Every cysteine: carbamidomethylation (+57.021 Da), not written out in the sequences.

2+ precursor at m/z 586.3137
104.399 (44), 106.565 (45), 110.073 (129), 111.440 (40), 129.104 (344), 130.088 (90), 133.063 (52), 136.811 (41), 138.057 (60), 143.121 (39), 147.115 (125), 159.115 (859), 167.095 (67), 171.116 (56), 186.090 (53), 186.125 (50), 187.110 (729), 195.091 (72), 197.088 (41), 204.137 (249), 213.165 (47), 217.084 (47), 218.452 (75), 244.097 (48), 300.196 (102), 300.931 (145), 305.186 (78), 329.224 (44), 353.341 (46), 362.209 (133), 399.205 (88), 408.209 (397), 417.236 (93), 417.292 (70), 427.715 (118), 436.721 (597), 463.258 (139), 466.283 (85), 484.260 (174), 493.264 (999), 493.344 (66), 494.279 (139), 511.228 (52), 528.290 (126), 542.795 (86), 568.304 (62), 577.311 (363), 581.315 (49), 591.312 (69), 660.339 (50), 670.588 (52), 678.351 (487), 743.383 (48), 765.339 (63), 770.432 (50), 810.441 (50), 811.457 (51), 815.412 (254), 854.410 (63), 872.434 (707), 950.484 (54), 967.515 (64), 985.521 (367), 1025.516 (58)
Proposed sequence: SVIGHSQTGTGK (confidence 99%)
Theoretical neutral mass: 1170.5993 Da
Mass error: +11.6 ppm
Cleavages seen: 11 of 11
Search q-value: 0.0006
Protein match: DEAD-box ATP-dependent RNA helicase CshB (cshB, A0AAW9K4T5)
Residues: 42-53
Protein's organism: Carnobacterium maltaromaticum
Order not shown by the fragments: none
Peak assignments: 147.12 -> y1, 204.14 -> y2, 305.19 -> y3, 362.21 -> y4, 463.26 -> y5, 678.35 -> y7, 815.41 -> y8, 408.21 -> y8 2+, 872.43 -> y9, 436.72 -> y9 2+, 985.52 -> y10, 493.26 -> y10 2+, 542.80 -> y11 2+, 187.11 -> b2, 300.20 -> b3, 494.28 -> b5, 581.32 -> b6, 1025.52 -> b11, 129.10 -> y1-H2O, 130.09 -> y1-NH3, 186.13 -> y2-H2O, 660.34 -> y7-H2O, 399.21 -> y8-H2O 2+, 427.72 -> y9-H2O 2+, 967.52 -> y10-H2O, 484.26 -> y10-H2O 2+, 950.48 -> b10-H2O, 159.12 -> a2, 466.28 -> a5, 577.31 -> parent-H2O 2+, 143.12 -> int IG-CO, 167.10 -> int GH-CO, 171.12 -> int IG, 195.09 -> int GH, 213.17 -> int VI, 110.07 -> H immonium

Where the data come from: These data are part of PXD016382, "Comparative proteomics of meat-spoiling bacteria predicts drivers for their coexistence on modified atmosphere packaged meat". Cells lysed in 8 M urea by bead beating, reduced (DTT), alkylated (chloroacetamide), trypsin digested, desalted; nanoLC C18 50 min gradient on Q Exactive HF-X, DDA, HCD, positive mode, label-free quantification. Experimental condition: material: bacterial cells; medium: meat simulation medium; time: exponential growth phase. The peptides come from proteins digested with trypsin. The spectra come from Q Exactive HF-X, and fragmentation was by HCD.